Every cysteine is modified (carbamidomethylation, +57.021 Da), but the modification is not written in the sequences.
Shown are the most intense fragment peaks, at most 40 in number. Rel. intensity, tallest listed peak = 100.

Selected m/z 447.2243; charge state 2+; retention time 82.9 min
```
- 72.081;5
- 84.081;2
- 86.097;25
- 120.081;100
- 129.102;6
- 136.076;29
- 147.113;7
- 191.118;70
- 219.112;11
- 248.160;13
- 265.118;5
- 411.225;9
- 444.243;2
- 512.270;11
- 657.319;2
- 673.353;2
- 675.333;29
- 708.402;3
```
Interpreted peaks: [(147.113, "y1 +K"), (248.160, "y2 +T"), (411.225, "y3 +Y"), (512.270, "y4 +T"), (675.333, "y5 +Y"), (219.112, "b2 +AF"), (129.102, "y1-H2O"), (657.319, "y5-H2O"), (191.118, "a2"), (265.118, "int YT"), (84.081, "immonium K-NH3"), (120.081, "immonium F"), (136.076, "immonium Y")]
Proposed sequence: AFYTYTK [0.99]
PTMs: none
Elemental formula: C44H60N8O12
Calculated monoisotopic mass: 892.4331 Da
Precursor mass error: +1.1 ppm
Share of listed intensity explained: 89%
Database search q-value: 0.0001
From protein: Uncharacterized protein (PP_5517, A0A140FW72)
Species: Pseudomonas putida

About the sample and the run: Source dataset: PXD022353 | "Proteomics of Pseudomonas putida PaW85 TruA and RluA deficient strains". Species: Pseudomonas putida KT2440. The study asks how loss of the tRNA pseudouridine synthases TruA or RluA changes the proteome of Pseudomonas putida, in relation to an elevated mutation frequency. Wild-type, truA deletion and rluA deletion strains were grown in three independent cultures each to mid-log phase and compared by label-free whole-cell proteomics. The sample: strain: PaW85 (KT2440 isogenic); material: whole cells; genotype: truA deletion; medium: M9 glucose + casamino acids; time: mid-log phase. Digestion of the proteins employed trypsin. Recorded on LTQ Orbitrap XL.